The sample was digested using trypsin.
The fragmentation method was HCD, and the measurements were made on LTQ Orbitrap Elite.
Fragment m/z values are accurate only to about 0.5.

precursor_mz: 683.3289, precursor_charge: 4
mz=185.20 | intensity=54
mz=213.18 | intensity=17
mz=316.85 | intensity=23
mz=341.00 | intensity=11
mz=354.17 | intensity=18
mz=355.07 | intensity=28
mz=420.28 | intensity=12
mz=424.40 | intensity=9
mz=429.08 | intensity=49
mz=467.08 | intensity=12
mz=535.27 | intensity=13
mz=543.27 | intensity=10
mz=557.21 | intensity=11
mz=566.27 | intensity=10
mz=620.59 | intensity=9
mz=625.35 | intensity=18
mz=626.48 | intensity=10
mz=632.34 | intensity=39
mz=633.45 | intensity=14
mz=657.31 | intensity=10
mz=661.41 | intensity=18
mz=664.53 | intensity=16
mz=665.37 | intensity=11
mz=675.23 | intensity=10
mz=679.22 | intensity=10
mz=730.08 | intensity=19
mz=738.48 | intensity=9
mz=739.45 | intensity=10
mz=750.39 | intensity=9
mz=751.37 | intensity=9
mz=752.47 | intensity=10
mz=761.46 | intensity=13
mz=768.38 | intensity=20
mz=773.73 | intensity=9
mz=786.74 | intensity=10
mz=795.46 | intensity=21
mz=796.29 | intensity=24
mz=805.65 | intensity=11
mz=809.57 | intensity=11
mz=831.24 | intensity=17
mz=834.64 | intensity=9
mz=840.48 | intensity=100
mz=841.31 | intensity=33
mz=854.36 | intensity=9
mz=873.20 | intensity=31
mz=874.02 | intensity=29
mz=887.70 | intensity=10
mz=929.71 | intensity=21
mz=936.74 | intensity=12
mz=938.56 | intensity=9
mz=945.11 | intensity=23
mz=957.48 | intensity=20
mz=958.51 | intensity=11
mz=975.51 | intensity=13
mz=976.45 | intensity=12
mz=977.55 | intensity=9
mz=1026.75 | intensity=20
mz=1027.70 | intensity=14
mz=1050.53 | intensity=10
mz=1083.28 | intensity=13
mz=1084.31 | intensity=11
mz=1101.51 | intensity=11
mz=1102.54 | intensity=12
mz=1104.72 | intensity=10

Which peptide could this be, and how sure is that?
LVSEHIYDLAMMSHQTLEPDAMAK (firm)

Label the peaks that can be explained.
420.28 is y4, 535.27 is y5, 632.34 is y6, 316.85 is y6^2, 761.46 is y7, 975.51 is y9, 664.53 is y12^2, 730.08 is y13^2, 795.46 is y14^2, 887.70 is y16^2, 945.11 is y17^2, 1026.75 is y18^2, 1083.28 is y19^2, 840.48 is y22^3, 873.20 is y23^3, 213.18 is b2, 429.08 is b4, 566.27 is b5, 957.48 is b8, 661.41 is b6-18, 185.20 is a2, 633.45 is y6 isotope

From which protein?
Heat shock protein Hsp90 (Ccel_0492, B8I6I2, Ruminiclostridium cellulolyticum), residues 598 to 621.

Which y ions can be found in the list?
y4, y5, y6, y7, y9, y12, y13, y14, y16, y17, y18, y19, y22 and y23.

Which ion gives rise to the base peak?
The signal at m/z 840.48 is annotated y22^3: the last 22 residues (SEHIYDLAMMSHQTLEPDAMAK), charge 3+.

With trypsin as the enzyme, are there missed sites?
Zero.